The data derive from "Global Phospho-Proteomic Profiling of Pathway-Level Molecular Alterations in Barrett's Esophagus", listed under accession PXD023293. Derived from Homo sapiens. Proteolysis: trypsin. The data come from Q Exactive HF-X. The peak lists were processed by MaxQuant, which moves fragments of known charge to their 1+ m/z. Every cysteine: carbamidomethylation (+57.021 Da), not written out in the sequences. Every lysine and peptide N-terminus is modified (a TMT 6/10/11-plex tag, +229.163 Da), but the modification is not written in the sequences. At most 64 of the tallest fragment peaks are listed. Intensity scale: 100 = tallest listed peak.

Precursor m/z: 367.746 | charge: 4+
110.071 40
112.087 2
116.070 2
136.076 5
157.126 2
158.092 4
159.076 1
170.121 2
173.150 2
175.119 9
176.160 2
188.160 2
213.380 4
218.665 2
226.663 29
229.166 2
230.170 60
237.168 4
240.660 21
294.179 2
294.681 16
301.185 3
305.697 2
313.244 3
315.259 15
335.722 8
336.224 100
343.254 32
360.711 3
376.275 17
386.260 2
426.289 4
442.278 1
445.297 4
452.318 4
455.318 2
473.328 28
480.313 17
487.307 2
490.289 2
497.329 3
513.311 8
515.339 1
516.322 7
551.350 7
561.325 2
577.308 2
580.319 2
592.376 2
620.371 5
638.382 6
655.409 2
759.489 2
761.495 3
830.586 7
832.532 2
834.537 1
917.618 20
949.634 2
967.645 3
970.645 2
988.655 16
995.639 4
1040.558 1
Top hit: LHASKPK
Confidence: very strong
Molecular formula: C59[13C]12H121N14[15N]3O15 | Calculated mass: 1466.9542 Da | Matched intensity: 56% | Bond coverage: 6 of 6 | Species: Homo sapiens | Neutral mass: 1466.955 Da
What each peak is: y1 +K (376.275); y2 +P (473.328); y2 2+ (237.168); y3 +K (830.586); y4 +S (917.618); y5 +A (988.655); b1 +L (343.254); b2 +H (480.313); b2 2+ (240.660); b3 +A (551.350); b4 +S (638.382); b5 +K (995.639); y2-H2O (455.318); y5-H2O (970.645); b4-H2O (620.371); a1 (315.259); a2 (452.318); a5 (967.645); int(AS) (159.076); int(SK) (445.297); H immonium (110.071); whole tag (230.170)